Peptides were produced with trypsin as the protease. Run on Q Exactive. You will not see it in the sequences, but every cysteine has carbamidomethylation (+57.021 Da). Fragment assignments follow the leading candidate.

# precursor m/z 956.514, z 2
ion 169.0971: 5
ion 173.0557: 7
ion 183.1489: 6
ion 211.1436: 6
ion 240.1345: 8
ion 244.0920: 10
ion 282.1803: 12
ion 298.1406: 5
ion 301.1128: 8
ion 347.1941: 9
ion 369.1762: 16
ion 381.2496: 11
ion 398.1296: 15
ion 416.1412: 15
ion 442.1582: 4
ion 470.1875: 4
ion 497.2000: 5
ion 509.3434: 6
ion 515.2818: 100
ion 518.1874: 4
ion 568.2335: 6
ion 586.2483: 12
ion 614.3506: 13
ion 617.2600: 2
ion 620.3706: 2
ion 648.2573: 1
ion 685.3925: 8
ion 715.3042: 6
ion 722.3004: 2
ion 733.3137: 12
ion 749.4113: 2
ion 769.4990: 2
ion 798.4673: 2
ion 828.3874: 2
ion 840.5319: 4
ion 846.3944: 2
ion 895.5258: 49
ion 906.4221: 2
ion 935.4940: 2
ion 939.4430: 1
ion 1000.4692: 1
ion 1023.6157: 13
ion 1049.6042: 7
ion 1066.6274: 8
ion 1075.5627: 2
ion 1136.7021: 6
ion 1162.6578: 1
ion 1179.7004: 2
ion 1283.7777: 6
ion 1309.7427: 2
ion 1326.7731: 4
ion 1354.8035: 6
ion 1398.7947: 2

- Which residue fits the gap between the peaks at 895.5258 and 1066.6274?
  Subtraction gives 171.1016, which matches the residue mass of lysine (K) with carbamylation (171.1008).

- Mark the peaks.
  347.1941 is y3 +AEK, 515.2818 is y5 +PA, 614.3506 is y6 +V, 685.3925 is y7 +A, 798.4673 is y8 +L, 895.5258 is y9 +P, 1066.6274 is y10 +K[+43.0058], 1179.7004 is y11 +I, 1326.7731 is y12 +F, 173.0557 is b2 +DG, 244.0920 is b3 +A, 301.1128 is b4 +G, 416.1412 is b5 +D, 586.2483 is b7 +VA, 733.3137 is b8 +F, 846.3944 is b9 +I, 1049.6042 is y10-NH3, 1309.7427 is y12-NH3, 398.1296 is b5-H2O, 497.2000 is b6-H2O, 568.2335 is b7-H2O, 715.3042 is b8-H2O, 828.3874 is b9-H2O, 1000.4692 is b10-NH3, 169.0971 is internal-PA, 183.1489 is internal-PL-CO, 211.1436 is internal-PL, 240.1345 is internal-PAA, 282.1803 is internal-PLA, 369.1762 is internal-PAAE, 381.2496 is internal-PLAV

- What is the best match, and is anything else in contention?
  DGAGDVAFIK[+43.0058]PLAVPAAEK (fairly high, 90%)

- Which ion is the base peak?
  m/z 515.2818 is assigned as y5, that is, the last 5 residues (PAAEK), charge 1+.